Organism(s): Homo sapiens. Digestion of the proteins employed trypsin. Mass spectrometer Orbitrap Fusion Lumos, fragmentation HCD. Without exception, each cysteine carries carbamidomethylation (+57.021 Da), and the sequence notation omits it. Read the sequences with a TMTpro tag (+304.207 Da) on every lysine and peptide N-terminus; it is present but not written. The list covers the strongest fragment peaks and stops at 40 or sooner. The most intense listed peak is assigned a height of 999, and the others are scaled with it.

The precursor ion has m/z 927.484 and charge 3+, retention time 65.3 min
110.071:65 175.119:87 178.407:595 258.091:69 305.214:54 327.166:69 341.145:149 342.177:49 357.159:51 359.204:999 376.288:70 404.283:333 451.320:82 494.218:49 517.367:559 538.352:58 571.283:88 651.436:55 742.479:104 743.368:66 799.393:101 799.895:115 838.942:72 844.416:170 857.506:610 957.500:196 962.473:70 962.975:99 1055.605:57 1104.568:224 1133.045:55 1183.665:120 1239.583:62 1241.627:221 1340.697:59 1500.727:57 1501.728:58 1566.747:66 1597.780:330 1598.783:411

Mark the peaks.
y(1) +R at 175.119; y(3) +PS at 359.204; y(5) +PD at 571.283; y(7) +AT at 743.368; y(8) +T at 844.416; y(9) +L at 957.500; y(10) +F at 1104.568; y(11) +H at 1241.627; y(12) +V at 1340.697; y(13) +C at 1500.727; y(14) +P at 1597.780; y(14)++ at 799.393; y(17)++ +PTQ at 962.473; b(1) +V at 404.283; b(2) +L at 517.367; b(4) +PQ at 742.479; b(5) +D at 857.506; b(7) +PT at 1055.605; b(8) +Q at 1183.665; b(12)++ at 838.942; y(3)-NH3 at 342.177; a(1) at 376.288; int. PC at 258.091; int. PTQ at 327.166; int. PQD at 341.145; int. PCV at 357.159; int. PCVH at 494.218; immonium H at 110.071; intact tag at 305.214; y(14)++ iso1 at 799.895; y(17)++ iso1 at 962.975; y(13) iso1 at 1501.728; y(14) iso1 at 1598.783

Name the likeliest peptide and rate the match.
VLPQDPTQPCVHFLTATPDPSR
How sure: confident, 99%
Next best: nothing close

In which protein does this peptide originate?
Secernin-2 (SCRN2, Q96FV2), residues 292 to 313.

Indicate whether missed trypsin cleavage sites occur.
No missed cleavages.

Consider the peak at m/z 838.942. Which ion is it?
m/z 838.942 = b(12)++; the first 12 residues (VLPQDPTQPCVH), charge 2+.